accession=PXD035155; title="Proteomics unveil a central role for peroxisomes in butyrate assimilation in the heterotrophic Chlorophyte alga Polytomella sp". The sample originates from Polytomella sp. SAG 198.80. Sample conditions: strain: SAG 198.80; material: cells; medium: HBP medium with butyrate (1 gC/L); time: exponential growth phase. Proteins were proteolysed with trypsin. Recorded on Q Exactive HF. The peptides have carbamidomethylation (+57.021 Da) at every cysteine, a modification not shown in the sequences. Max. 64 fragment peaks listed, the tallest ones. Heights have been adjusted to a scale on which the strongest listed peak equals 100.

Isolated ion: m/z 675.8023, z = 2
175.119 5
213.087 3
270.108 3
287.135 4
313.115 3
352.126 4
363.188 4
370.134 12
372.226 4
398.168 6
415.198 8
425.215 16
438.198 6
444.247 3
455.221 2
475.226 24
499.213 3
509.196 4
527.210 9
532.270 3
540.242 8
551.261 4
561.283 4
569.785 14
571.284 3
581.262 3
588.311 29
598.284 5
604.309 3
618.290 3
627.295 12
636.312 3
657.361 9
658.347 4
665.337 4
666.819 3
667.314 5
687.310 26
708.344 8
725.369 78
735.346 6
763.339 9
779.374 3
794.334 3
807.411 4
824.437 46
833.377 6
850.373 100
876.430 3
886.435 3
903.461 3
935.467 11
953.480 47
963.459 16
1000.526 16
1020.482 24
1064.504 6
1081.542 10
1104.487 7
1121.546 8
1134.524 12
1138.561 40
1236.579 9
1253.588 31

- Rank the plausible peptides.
  * ESNGIYFDYSR (near certain, 99%)

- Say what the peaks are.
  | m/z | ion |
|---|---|
| 175.119 | y1 +R |
| 425.215 | y3 +YS |
| 540.242 | y4 +D |
| 687.310 | y5 +F |
| 850.373 | y6 +Y |
| 963.459 | y7 +I |
| 1020.482 | y8 +G |
| 1134.524 | y9 +N |
| 313.115 | b3-H2O |
| 370.134 | b4-H2O |
| 794.334 | b7-NH3 |